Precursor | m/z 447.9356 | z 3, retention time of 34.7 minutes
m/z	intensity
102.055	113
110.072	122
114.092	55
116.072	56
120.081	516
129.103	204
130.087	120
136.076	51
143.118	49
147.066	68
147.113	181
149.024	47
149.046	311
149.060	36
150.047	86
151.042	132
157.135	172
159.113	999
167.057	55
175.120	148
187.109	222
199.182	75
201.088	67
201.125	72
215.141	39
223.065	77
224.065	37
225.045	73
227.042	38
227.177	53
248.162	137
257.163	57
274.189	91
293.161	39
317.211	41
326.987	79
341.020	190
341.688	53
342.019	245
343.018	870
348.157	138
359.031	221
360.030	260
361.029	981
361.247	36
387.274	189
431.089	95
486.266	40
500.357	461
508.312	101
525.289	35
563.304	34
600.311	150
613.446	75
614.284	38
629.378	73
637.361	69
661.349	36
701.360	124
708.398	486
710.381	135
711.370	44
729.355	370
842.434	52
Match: LRDTNEILIVR
Conf.: very high
Next best: none close
Modifications: none
Chemical formula: C58H104N18O18
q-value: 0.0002
Source protein: Mitochondrial tRNA-specific 2-thiouridylase 1 (SLM3, Q12093)
Protein positions: 303-313
Assigned peaks:
102.055	113	imm. E
110.072	122	n/a
114.092	55	n/a
116.072	56	n/a
120.081	516	n/a
129.103	204	n/a
130.087	120	n/a
136.076	51	n/a
143.118	49	n/a
147.066	68	n/a
147.113	181	n/a
149.024	47	n/a
149.046	311	n/a
149.060	36	n/a
150.047	86	n/a
151.042	132	n/a
157.135	172	n/a
159.113	999	n/a
167.057	55	n/a
175.120	148	y1+
187.109	222	n/a
199.182	75	n/a
201.088	67	n/a
201.125	72	n/a
215.141	39	n/a
223.065	77	n/a
224.065	37	n/a
225.045	73	n/a
227.042	38	n/a
227.177	53	n/a
248.162	137	n/a
257.163	57	y2-NH3+
274.189	91	y2+
293.161	39	n/a
317.211	41	n/a
326.987	79	n/a
341.020	190	n/a
341.688	53	n/a
342.019	245	n/a
343.018	870	n/a
348.157	138	n/a
359.031	221	n/a
360.030	260	n/a
361.029	981	n/a
361.247	36	n/a
387.274	189	y3+
431.089	95	n/a
486.266	40	b4+
500.357	461	y4+
508.312	101	n/a
525.289	35	n/a
563.304	34	n/a
600.311	150	b5+
613.446	75	y5+
614.284	38	n/a
629.378	73	n/a
637.361	69	n/a
661.349	36	n/a
701.360	124	a6+
708.398	486	n/a
710.381	135	n/a
711.370	44	n/a
729.355	370	b6+
842.434	52	b7+

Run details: Species sampled: Saccharomyces cerevisiae. Sample conditions: material: mitochondria; genotype: fmp40 deletion; method: Orbitrap Exploris 480, DDA positive mode. Digestion protease: trypsin. The peptide ions were fragmented by HCD.